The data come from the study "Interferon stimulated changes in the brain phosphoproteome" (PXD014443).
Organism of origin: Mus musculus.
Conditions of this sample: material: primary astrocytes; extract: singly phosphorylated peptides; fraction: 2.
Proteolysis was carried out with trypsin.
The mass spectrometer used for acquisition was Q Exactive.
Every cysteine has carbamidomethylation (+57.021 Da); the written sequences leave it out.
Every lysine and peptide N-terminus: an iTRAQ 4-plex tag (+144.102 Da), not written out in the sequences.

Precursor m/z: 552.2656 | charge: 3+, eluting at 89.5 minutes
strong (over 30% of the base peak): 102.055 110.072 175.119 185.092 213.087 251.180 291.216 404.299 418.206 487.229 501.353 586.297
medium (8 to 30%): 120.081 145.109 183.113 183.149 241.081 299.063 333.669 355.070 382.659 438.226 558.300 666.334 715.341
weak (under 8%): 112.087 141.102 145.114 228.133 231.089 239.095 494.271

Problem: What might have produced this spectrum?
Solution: SADS(+79.97)VEEPDPLK 99%

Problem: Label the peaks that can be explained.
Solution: {"E immonium": 102.055, "whole tag": 145.109, "int PD-CO": 185.092, "int PD": 213.087, "y3++": 251.180, "y1+": 291.216, "y2+": 404.299, "b3+": 418.206, "b4-H3PO4+": 487.229, "y3+": 501.353, "b5-H3PO4+": 586.297, "b6-H3PO4+": 715.341}

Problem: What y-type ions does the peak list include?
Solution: y1, y2 and y3.